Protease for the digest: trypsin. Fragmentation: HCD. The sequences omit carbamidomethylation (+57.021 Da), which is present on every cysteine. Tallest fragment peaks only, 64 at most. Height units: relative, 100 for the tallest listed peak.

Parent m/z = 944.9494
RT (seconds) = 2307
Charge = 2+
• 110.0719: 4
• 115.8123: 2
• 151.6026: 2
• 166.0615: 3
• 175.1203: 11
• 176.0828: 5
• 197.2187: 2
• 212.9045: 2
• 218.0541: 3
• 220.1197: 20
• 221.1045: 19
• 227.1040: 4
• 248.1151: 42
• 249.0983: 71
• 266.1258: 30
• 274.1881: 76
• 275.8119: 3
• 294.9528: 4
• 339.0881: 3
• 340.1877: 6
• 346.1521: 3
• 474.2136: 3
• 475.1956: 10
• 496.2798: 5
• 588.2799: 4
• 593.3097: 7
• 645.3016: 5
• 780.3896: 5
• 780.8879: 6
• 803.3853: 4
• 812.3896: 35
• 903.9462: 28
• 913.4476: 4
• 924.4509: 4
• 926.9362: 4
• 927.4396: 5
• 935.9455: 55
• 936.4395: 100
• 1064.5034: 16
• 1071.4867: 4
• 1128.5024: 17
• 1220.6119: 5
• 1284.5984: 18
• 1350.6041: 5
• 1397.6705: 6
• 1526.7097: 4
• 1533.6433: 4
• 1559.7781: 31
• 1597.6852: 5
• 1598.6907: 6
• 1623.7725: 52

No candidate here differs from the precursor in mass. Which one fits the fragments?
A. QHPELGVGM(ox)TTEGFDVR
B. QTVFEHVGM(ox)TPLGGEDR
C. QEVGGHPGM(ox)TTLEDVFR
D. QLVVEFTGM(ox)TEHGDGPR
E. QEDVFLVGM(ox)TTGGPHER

Answer: A
The b and y ion matches total 12 for A, 2 for B, 1 for C, 1 for D and 1 for E.

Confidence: 0.99
Marked peaks: 110.0719 immonium H | 175.1203 y(1) | 227.1040 int. PE | 248.1151 b(2)-H2O | 249.0983 b(2)-NH3 | 266.1258 b(2) | 274.1881 y(2) | 340.1877 int. PEL | 346.1521 b(3)-NH3 | 474.2136 b(4)-H2O | 475.1956 b(4)-NH3 | 496.2798 int. PELGV | 588.2799 b(5)-NH3 | 593.3097 y(5) | 645.3016 b(6)-NH3 | 780.3896 y(15)-CH4SO^2 | 780.8879 y(15)-CH4SO^2+i | 803.3853 y(15)-H2O^2 | 812.3896 y(15)^2 | 924.4509 y(8) | 935.9455 p-H2O^2 | 936.4395 p-NH3^2 | 1064.5034 y(10)-CH4SO | 1071.4867 y(9) | 1128.5024 y(10) | 1284.5984 y(12) | 1397.6705 y(13) | 1526.7097 y(14) | 1559.7781 y(15)-CH4SO | 1597.6852 b(15)-H2O | 1598.6907 b(15)-NH3 | 1623.7725 y(15)